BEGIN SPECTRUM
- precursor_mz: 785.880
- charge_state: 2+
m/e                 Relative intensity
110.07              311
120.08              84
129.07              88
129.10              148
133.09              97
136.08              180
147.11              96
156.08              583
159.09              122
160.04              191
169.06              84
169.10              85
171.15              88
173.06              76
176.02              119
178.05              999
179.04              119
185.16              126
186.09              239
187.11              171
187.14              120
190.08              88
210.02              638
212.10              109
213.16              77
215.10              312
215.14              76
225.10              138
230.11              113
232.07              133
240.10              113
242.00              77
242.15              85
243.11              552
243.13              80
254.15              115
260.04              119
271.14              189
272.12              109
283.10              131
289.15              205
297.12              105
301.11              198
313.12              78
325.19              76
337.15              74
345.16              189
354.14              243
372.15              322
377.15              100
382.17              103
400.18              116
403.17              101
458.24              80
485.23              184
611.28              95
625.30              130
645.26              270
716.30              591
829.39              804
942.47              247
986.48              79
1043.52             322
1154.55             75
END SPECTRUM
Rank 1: VDGQQTIIAC[Carbamidomethyl]IESH - 0.99
Modifications: carbamidomethylation on C10 | Monoisotopic mass: 1569.7457 Da | Explained intensity: 58% | Cleavages seen: 12 of 13 | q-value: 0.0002 | Organism: Mus musculus | Neutral mass: 1569.745 Da | Stretches of unproven order: V1-D2
What each peak is: 110.07 is H immonium, 156.08 is y(1), 173.06 is DG internal, 186.09 is GQ internal, 187.11 is a(2), 187.14 is TI-CO internal, 212.10 is QT-H2O internal, 215.10 is b(2), 215.14 is TI internal, 225.10 is y(2)-H2O, 230.11 is QT internal, 232.07 is AC[Carbamidomethyl] internal, 243.11 is y(2), 243.13 is IE internal, 272.12 is b(3), 301.11 is DGQ internal, 345.16 is IAC[Carbamidomethyl] internal, 354.14 is y(3)-H2O, 372.15 is y(3), 382.17 is b(4)-H2O, 400.18 is b(4), 403.17 is C[Carbamidomethyl]IE internal, 458.24 is IIAC[Carbamidomethyl] internal, 485.23 is y(4), 611.28 is b(6)-H2O, 645.26 is y(5), 716.30 is y(6), 829.39 is y(7), 942.47 is y(8), 1043.52 is y(9), 1154.55 is y(10)-NH3

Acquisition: The material is from Mus musculus. The sample was digested using trypsin. The instrument in this experiment was Q Exactive HF. These are deconvoluted peaks, so an ion of higher charge, the precursor included, can appear at its 1+ m/z.